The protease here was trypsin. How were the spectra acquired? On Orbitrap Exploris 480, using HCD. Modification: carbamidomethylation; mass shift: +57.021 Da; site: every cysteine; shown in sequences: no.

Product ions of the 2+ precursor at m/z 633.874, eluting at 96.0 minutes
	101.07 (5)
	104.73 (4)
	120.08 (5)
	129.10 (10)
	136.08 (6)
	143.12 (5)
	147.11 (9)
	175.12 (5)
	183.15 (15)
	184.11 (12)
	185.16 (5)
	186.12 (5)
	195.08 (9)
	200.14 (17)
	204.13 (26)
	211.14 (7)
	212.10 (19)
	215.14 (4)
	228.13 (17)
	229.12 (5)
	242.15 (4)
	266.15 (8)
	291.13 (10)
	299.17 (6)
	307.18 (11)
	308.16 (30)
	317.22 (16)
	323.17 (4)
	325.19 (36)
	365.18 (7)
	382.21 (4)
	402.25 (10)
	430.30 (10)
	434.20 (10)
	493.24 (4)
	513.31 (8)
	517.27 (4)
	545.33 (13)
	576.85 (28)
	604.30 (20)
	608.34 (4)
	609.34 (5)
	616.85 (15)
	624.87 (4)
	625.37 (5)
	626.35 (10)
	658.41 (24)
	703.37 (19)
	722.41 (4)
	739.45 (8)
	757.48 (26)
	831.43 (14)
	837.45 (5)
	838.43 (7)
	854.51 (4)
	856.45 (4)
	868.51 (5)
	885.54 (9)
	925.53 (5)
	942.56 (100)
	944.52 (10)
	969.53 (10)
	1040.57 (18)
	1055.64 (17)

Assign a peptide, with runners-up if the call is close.
1. NPIGQVIDILGK	almost certain

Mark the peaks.
942.56 [y9] | 325.19 [b3] | 308.16 [b3-17] | 576.85 [y11(2+)] | 204.13 [y2] | 757.48 [y7] | 658.41 [y6] | 212.10 [b2] | 1055.64 [y10] | 317.22 [y3] | 183.15 [int. PI-28] | 545.33 [y5] | 184.11 [a2] | 307.18 [b3-18] | 430.30 [y4] | 129.10 [y1-18] | 885.54 [y8] | 195.08 [b2-17] | 147.11 [y1] | 211.14 [int. PI] | 365.18 [b4-17] | 299.17 [int. IGQ] | 837.45 [b8] | 229.12 [int. ID] | 609.34 [b6] | 101.07 [immonium Q] | 186.12 [y2-18] | 868.51 [y8-17] | 925.53 [y9-17] | 625.37 [prec-18(2+) 13C] | 382.21 [b4] | 624.87 [prec-18(2+)] | 493.24 [b5-17]
Apparently also in the isolation window: VQLDEIGTVLQVSDGVAR (3+, m/z 633.68): 175.12 [y1] | 228.13 [b2] | 402.25 [y4] | 517.27 [y5] | 604.30 [y6] | 703.37 [y7] | 831.43 [y8] | 944.52 [y9]